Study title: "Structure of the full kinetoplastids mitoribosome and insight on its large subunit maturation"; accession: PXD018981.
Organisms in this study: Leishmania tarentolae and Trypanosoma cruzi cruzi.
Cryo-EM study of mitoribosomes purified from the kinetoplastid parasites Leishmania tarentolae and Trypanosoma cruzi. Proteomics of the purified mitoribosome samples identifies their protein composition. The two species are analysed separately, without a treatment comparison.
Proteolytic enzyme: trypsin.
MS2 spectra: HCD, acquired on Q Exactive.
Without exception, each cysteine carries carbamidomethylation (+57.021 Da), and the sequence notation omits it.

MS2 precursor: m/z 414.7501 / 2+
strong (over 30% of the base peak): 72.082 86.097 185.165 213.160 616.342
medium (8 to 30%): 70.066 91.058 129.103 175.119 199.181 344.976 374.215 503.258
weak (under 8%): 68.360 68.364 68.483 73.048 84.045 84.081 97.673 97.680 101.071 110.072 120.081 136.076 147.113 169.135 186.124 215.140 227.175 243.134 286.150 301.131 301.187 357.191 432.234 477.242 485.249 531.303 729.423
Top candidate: VLLEAQR
P(correct): 0.99
Could also be: none found
Mods: none
Formula: C36H65N11O11
Backbone bonds with an ion: 5 of 6
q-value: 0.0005
Neutral mass: 827.486 Da
Marked peaks:
* 72.082 = imm(V)
* 84.045 = imm(E-18)
* 86.097 = imm(L/I)
* 101.071 = imm(Q)
* 175.119 = y1
* 185.165 = a2
* 199.181 = internal LL-28
* 213.160 = b2
* 215.140 = internal LE-28
* 227.175 = internal LL
* 243.134 = internal LE
* 286.150 = y2-17
* 357.191 = y3-17
* 374.215 = y3
* 485.249 = y4-18
* 503.258 = y4
* 616.342 = y5
* 729.423 = y6